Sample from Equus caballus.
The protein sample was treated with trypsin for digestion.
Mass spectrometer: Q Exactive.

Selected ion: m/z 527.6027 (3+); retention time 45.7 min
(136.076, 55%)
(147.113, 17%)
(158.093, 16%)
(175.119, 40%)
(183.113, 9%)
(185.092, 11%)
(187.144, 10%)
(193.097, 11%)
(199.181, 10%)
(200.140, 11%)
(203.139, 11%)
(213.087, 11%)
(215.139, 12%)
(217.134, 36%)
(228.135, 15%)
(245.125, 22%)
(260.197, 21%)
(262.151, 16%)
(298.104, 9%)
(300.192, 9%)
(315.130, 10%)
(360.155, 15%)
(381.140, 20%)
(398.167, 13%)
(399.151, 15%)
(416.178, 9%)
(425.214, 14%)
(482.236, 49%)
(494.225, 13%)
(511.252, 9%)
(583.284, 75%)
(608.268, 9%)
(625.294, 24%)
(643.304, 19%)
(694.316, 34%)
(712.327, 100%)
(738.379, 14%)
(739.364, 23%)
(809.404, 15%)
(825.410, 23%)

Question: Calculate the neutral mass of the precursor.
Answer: Neutral mass: 1579.786 Da; formula: (m/z − 1.00728) × 3.

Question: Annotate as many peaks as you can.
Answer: y6 = 712.33, y5 = 583.28, Y immonium = 136.08, y4 = 482.24, y1 = 175.12, y6-H2O = 694.32, b6-H2O = 625.29, y7 = 825.41, b7-NH3 = 739.36, y2-NH3 = 245.13, b6 = 643.30, y2 = 262.15, a2 = 158.09, internal-LN = 228.14, b4-NH3 = 399.15, b7-H2O = 738.38, y3 = 425.21, b4-H2O = 398.17, internal-TL = 215.14, internal-LN-CO = 200.14, b3 = 315.13, internal-TL-CO = 187.14, b4 = 416.18, b5-H2O = 511.25, b3-NH3 = 298.10

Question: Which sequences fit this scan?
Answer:
  QGETLNLLETGYSR (99%)

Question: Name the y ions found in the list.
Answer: y1, y2, y3, y4, y5, y6 and y7.

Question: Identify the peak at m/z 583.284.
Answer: It is y5 at m/z 583.284: the last 5 residues (TGYSR), charge 1+.